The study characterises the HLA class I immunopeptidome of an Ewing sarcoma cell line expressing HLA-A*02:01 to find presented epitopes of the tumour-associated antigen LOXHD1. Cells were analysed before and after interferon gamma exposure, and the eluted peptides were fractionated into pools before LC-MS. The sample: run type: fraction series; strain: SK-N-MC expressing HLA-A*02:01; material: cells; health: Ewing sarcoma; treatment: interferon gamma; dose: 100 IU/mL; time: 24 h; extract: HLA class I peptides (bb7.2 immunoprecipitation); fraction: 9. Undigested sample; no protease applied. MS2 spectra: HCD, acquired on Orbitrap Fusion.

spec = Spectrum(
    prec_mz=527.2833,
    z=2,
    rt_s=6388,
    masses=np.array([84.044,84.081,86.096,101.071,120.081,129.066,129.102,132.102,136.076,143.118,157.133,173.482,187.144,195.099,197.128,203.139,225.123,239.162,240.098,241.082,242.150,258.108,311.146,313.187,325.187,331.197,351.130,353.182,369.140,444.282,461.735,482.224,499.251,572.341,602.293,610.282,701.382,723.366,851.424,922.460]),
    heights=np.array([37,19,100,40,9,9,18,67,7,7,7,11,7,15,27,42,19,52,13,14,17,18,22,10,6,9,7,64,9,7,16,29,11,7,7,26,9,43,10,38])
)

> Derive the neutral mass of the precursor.
Computed: 1052.552 Da. Method: (m/z − 1.00728) × 2.

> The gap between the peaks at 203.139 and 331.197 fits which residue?
The match is glutamine (Q): gap 128.058, residue mass 128.059.

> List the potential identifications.
(pyro)-QLQEQLQAL, very strong, 99%

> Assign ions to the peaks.
132.102  y1
203.139  y2
331.197  y3
444.282  y4
572.341  y5
701.382  y6
225.123  b2
353.182  b3
482.224  b4
610.282  b5
723.366  b6
851.424  b7
922.460  b8
313.187  y3-H2O
84.044  a1
197.128  a2
325.187  a3
240.098  internal QE-H2O
242.150  internal LQ
258.108  internal QE
499.251  internal LQEQ
86.096  imm L/I
101.071  imm Q